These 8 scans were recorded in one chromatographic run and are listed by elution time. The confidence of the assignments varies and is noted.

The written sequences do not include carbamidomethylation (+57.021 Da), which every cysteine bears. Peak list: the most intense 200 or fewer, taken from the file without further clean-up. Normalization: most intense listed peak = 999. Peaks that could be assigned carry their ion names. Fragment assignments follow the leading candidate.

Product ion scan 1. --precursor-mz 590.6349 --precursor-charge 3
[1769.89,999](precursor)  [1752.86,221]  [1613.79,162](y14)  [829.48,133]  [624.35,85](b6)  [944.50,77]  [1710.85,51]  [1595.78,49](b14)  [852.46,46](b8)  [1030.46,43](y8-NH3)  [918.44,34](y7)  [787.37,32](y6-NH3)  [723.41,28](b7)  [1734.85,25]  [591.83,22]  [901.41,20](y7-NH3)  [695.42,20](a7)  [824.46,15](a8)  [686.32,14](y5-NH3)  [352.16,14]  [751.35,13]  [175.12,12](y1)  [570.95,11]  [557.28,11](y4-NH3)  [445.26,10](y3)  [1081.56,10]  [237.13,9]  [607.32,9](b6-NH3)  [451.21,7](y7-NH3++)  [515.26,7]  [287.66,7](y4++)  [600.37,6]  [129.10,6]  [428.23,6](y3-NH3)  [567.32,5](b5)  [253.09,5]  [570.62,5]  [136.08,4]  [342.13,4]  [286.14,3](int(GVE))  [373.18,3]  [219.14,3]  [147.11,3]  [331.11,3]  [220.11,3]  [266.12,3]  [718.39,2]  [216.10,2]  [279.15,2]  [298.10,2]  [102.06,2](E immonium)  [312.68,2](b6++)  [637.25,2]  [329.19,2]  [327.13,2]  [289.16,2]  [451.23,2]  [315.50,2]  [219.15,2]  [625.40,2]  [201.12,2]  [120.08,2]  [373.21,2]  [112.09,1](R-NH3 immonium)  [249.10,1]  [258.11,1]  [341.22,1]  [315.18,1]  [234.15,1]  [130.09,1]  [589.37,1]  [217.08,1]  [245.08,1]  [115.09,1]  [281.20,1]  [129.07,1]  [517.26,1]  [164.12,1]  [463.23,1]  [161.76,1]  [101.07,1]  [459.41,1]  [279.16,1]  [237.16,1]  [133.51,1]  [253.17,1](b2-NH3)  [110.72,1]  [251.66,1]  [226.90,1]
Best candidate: RLD(-18.01)SIGVENTEENRR
Confidence in the match: very weak, 30%
Alternative assignments: RLDS(-18.01)IGVENTEENRR - very weak, 10%

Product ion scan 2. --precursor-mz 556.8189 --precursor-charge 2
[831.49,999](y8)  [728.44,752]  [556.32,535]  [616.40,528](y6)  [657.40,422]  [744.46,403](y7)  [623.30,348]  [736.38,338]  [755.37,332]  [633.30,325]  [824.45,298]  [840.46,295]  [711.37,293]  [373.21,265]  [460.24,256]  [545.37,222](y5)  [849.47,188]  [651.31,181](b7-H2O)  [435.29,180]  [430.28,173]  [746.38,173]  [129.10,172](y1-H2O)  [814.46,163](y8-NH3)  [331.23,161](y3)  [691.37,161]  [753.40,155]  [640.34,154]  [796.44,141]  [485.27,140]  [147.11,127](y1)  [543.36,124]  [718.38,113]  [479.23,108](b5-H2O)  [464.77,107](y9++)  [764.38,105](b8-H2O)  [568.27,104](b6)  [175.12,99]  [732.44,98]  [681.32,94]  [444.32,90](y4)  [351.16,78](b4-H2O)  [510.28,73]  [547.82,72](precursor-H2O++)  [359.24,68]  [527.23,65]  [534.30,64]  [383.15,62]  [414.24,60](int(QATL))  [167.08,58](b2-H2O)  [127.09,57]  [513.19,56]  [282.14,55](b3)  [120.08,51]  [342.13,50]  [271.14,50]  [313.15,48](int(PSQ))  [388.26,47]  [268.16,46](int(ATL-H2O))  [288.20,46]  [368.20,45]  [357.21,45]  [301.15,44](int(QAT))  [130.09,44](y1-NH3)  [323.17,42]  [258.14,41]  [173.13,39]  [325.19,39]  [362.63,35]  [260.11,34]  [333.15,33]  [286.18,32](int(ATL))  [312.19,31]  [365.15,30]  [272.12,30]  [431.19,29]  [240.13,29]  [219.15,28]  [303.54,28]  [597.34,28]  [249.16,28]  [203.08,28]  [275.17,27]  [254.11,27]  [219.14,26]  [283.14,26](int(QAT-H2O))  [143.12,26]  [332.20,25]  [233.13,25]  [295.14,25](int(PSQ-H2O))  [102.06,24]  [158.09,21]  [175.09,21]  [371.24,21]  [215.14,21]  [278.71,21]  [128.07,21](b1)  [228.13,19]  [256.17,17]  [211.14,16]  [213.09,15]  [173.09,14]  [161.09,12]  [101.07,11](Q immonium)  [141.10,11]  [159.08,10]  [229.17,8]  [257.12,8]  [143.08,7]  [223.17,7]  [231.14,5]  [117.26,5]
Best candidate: (+27.99)-VGPSQATLLAK
Confidence in the match: strong, 90%
Calculated monoisotopic mass: 1111.6237 Da
Precursor mass error: -0.4 ppm
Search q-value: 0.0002
Protein: 60S acidic ribosomal protein P0 (CHLRE_12g520500v5, A8J5Z0)
Species: Chlamydomonas reinhardtii
Residues whose order the peaks leave open: L9-A10

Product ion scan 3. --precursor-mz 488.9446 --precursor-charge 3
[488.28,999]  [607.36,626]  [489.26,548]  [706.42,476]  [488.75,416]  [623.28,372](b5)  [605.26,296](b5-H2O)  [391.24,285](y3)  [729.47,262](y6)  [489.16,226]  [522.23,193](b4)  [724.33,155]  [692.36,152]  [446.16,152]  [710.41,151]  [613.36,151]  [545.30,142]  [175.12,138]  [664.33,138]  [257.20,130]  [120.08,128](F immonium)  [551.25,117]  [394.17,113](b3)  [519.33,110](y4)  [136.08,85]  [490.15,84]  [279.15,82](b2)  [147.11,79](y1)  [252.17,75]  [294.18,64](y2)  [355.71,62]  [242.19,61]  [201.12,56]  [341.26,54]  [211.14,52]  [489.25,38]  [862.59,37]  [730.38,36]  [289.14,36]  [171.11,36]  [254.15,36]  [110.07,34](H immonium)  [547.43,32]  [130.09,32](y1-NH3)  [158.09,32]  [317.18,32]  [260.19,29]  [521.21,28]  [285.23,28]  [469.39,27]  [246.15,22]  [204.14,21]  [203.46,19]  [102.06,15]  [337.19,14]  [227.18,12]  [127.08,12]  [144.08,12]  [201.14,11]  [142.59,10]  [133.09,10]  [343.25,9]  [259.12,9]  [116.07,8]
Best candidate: (+27.99)-IHDQTLPLKPFK
Confidence in the match: strong, 90%
Calculated monoisotopic mass: 1463.8137 Da
Precursor mass error: -1.1 ppm
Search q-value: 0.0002
Protein: DNA-directed RNA polymerase subunit beta C-terminal section (rpoB2, Q8HTL7)
Species: Chlamydomonas reinhardtii
Residues whose order the peaks leave open: I1-H2, P7-L8

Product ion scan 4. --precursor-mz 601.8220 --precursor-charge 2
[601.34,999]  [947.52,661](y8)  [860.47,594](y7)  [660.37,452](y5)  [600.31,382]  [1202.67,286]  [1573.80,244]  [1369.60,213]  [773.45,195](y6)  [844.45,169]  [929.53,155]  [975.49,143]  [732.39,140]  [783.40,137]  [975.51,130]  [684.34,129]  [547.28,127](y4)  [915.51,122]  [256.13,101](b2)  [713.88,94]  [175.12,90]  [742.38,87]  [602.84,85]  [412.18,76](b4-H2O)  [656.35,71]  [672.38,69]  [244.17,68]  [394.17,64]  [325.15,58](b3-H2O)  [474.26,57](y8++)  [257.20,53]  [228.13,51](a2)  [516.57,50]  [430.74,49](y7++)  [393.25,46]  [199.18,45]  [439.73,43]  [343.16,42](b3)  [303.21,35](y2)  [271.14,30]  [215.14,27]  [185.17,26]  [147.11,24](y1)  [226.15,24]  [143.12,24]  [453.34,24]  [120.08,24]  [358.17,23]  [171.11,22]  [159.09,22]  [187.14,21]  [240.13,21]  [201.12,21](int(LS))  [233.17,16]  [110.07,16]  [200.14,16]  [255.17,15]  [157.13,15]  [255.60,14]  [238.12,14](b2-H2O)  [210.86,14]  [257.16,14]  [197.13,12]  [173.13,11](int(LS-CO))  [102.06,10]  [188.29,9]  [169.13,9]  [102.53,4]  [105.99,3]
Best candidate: (+27.99)-NLSSLLEDRK
Confidence in the match: moderate, 80%

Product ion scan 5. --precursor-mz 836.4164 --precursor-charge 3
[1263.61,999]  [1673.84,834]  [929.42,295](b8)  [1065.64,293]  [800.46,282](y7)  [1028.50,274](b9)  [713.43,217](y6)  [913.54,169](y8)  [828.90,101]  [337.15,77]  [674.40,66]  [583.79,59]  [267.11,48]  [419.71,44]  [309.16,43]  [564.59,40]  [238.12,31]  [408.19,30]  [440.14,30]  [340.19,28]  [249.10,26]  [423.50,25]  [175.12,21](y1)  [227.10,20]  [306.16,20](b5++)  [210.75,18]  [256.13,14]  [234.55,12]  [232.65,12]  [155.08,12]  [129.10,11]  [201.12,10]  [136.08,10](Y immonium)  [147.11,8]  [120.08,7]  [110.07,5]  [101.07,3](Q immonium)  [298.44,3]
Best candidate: (+27.99)-RPTEVSCAVMSGQYLSPAELKR
Confidence in the match: very weak, 30%

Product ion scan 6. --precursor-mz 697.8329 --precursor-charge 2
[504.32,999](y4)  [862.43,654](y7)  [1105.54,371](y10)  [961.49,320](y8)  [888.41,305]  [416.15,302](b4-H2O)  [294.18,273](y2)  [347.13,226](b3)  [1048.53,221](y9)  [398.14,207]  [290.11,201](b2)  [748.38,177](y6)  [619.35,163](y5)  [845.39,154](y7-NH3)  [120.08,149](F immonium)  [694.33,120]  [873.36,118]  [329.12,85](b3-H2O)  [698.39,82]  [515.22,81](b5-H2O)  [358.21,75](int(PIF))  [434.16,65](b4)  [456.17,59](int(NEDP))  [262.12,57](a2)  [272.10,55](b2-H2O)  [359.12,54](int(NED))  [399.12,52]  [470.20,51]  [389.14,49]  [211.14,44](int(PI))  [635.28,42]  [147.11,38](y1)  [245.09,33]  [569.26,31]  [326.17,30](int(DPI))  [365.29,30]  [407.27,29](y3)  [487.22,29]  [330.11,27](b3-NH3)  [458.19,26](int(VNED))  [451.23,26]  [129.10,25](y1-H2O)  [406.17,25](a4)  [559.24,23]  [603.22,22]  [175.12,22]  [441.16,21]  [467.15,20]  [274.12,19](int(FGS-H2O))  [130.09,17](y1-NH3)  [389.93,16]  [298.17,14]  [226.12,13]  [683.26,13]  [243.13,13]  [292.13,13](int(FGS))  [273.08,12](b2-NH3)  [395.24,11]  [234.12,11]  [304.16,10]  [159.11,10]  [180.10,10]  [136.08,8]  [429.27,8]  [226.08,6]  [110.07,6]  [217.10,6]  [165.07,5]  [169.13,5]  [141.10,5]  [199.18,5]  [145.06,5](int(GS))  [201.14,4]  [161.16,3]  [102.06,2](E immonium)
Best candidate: (+27.99)-NFGSVNEDPIFK
Confidence in the match: moderate, 75%

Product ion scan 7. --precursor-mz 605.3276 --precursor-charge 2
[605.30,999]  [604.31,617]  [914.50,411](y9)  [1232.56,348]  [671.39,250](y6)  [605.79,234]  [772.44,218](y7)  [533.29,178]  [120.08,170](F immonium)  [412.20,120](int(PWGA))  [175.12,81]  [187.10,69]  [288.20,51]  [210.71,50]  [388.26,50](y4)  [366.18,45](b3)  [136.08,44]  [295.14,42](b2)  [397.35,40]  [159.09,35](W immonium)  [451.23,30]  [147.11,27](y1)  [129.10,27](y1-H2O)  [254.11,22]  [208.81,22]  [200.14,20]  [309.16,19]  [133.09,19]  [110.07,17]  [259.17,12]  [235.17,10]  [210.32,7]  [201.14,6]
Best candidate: FFAATPWGALK picked at isotope +1
Confidence in the match: very strong, 99%
Calculated monoisotopic mass: 1207.6390 Da
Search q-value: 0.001
Protein: Cryptochrome DASH (CHLRE_02g078939v5, A0A2K3E0E6)
Species: Chlamydomonas reinhardtii
Residues whose order the peaks leave open: P6-W7, G8-L10

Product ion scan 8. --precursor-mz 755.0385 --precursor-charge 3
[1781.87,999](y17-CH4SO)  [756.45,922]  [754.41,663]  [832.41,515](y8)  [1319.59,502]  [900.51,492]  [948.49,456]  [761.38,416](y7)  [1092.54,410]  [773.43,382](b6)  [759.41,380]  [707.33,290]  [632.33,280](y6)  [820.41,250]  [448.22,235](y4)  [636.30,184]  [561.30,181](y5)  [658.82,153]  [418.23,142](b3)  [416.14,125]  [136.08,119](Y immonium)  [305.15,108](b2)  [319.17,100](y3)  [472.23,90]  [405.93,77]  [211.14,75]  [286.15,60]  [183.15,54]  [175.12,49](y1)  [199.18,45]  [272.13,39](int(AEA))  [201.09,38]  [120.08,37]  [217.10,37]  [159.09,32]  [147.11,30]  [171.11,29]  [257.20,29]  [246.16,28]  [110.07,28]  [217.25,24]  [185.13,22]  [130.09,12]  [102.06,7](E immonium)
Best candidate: (+27.99)-LYIQARPM(+15.99)EDGLAEAIESGR
Confidence in the match: strong, 90%
Calculated monoisotopic mass: 2262.0950 Da
Precursor mass error: -0.6 ppm
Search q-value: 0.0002
Protein: Elongation factor Tu, chloroplastic (CHLRE_12g516200v5, A8JHX9)
Species: Chlamydomonas reinhardtii
Residues whose order the peaks leave open: L1-Y2, Q4-R6, P7-L12, S18-G19

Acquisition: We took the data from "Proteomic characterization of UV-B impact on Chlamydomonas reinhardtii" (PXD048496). The analysed material came from Chlamydomonas reinhardtii. The sample: material: cells, membrane-enriched pellet; treatment: UV-B; time: 16 h; medium: High Salt Medium. Cleaved with trypsin. Measurements were performed with Q Exactive HF as the instrument.